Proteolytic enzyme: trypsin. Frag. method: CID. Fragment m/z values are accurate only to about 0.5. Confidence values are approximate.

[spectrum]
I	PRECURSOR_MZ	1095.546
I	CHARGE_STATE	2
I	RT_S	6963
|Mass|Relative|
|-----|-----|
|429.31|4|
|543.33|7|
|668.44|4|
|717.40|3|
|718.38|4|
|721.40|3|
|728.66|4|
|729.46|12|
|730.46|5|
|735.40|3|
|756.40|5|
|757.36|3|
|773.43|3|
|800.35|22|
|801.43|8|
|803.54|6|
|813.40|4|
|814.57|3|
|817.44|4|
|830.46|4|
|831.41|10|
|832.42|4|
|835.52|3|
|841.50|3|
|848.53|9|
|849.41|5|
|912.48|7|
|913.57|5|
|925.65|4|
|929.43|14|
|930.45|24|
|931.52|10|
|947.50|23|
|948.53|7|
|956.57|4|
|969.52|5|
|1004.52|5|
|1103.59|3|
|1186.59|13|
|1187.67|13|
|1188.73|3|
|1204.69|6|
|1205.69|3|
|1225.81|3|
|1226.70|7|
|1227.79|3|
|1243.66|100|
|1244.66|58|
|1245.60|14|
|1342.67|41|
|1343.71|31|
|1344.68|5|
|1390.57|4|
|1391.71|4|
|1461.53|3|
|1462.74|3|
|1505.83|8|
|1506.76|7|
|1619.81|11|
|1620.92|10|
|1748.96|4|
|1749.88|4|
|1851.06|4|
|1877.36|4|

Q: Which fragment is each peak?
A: 429.31: y4; 729.46: y6; 800.35: y7; 929.43: y8; 1186.59: y11; 1243.66: y12; 1342.67: y13; 1505.83: y14; 1619.81: y15; 1748.96: y16; 925.65: y17++; 848.53: b7; 947.50: b8; 1004.52: b9; 1103.59: b10; 1204.69: b11; 1390.57: b13; 912.48: y8-NH3; 969.52: y9-NH3; 1226.70: y12-NH3; 668.44: b6-NH3; 830.46: b7-H2O; 831.41: b7-NH3; 930.45: b8-NH3; 730.46: y6 M+1; 801.43: y7 M+1; 832.42: b7-NH3 M+1; 849.41: b7 M+1; 913.57: y8-NH3 M+1; 931.52: b8-NH3 M+1; 948.53: b8 M+1; 1205.69: b11 M+1; 1227.79: y12-NH3 M+1; 1244.66: y12 M+1; 1343.71: y13 M+1; 1391.71: b13 M+1; 1506.76: y14 M+1; 1620.92: y15 M+1; 1749.88: y16 M+1

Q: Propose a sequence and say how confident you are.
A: {"INITENYVGVTGEAWNNPAK": "confident"}